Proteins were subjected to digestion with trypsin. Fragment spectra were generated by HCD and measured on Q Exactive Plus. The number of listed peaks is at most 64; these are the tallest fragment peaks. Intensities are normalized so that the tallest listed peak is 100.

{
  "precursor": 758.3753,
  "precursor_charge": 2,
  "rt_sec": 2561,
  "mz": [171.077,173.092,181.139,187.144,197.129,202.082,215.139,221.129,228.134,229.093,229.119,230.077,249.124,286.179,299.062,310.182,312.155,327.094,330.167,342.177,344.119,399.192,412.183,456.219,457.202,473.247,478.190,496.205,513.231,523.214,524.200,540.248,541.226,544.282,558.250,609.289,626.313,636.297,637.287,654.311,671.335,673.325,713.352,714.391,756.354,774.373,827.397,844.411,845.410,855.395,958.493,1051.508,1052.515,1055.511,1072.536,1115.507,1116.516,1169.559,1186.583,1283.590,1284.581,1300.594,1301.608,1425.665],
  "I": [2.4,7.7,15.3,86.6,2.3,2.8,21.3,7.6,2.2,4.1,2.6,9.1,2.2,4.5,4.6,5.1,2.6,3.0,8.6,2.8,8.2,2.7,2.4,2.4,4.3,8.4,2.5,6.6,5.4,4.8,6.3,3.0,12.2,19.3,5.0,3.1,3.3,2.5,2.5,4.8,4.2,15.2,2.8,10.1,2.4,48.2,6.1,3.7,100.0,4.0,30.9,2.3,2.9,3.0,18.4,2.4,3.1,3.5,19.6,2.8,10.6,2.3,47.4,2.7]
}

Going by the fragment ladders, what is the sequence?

Precursor record: m/z 758.3753 | charge 2+ | neutral mass 1514.736 Da.

Reading from the C-terminal end, the y series starts at water plus a proton (19.018):
y1 181.139: +162.121 = R(+6.02)
y2 310.182: +129.043 = E
y3 473.247: +163.065 = Y
y4 544.282: +71.035 = A
y5 673.325: +129.043 = E
y6 774.373: +101.048 = T
y7 845.410: +71.037 = A
y8 958.493: +113.083 = L/I
y9 1072.536: +114.043 = N
y10 1186.583: +114.047 = N
y11 1301.608: +115.025 = D
Interval from the last y ion to the full peptide (MH+): 214.14 = a gap consistent with L/I + T

The b ions, taken from the N-terminus, build up from a proton (1.007):
b2 215.139: +214.132 = a gap consistent with L/I + T
b3 330.167: +115.028 = D
b5 558.250: +228.083 = a gap consistent with M + P, or N + N
b6 671.335: +113.085 = L/I

These steps get as far as [214.132]DNNLATEAYER[Label:13C(6)], leaving the gaps open. I and L are not distinguished.

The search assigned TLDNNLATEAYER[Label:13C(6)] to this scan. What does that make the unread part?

- TL: calculated 214.132, observed 214.132
The peptide's calculated mass is 1514.731 Da.

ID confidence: confident
Annotation:
mz,ion
173.092,AT internal
181.139,y1
187.144,a2
197.129,b2-H2O
202.082,DN-CO internal
215.139,b2
228.134,NL internal
229.093,NN internal
229.119,LD internal
230.077,DN internal
286.179,LAT internal
310.182,y2
312.155,b3-H2O
330.167,b3
342.177,NNL internal
344.119,DNN internal
456.219,y3-NH3
457.202,LDNN internal
473.247,y3
541.226,b5-NH3
544.282,y4
558.250,b5
654.311,b6-NH3
671.335,b6
673.325,y5
774.373,y6
827.397,y7-H2O
845.410,y7
958.493,y8
1055.511,y9-NH3
1072.536,y9
1169.559,y10-NH3
1186.583,y10
1283.590,y11-H2O
1284.581,y11-NH3
1301.608,y11